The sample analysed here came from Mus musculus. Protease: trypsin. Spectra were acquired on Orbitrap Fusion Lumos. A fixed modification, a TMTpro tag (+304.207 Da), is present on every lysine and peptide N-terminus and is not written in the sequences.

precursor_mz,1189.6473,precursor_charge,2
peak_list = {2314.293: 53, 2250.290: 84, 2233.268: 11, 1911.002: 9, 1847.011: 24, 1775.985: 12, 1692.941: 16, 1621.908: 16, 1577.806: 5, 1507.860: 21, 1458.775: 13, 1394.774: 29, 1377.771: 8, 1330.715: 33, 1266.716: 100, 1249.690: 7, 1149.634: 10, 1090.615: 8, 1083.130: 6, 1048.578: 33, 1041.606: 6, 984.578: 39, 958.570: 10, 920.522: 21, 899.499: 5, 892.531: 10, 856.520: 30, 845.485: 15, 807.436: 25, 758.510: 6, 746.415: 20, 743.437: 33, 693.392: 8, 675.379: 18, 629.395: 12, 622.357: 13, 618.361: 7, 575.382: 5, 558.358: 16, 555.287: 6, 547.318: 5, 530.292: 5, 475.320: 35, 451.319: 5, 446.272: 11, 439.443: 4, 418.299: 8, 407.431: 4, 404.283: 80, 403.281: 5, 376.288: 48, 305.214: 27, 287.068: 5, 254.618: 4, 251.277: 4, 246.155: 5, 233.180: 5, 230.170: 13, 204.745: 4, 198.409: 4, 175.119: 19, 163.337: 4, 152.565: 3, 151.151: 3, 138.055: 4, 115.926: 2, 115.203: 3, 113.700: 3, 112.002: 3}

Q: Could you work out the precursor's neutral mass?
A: Mass (neutral) 2377.280 Da, computed as (m/z − 1.00728) × 2.

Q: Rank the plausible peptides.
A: VAM(ox)ANIQPQM(ox)LVAGATSIAR - 99%

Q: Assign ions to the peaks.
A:
mz,ion
175.12,y1
246.16,y2
305.21,intact tag
376.29,a1
404.28,b1
446.27,y4
475.32,b2
530.29,y5-NH3
547.32,y5
558.36,b3-CH4SO
618.36,y6
622.36,b3
629.40,b4-CH4SO
675.38,y7
693.39,b4
743.44,b5-CH4SO
746.42,y8
807.44,b5
845.49,y9
856.52,b6-CH4SO
892.53,a6
920.52,b6
958.57,y10
984.58,b7-CH4SO
1041.61,y11-CH4SO
1048.58,b7
1266.72,y13-CH4SO
1330.72,y13
1394.77,y14-CH4SO
1458.78,y14
1507.86,y15-CH4SO
1621.91,y16-CH4SO
1692.94,y17-CH4SO
1911.00,y19-CH4SO

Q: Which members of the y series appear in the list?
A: y1, y2, y4, y5, y6, y7, y8, y9, y10, y13 and y14.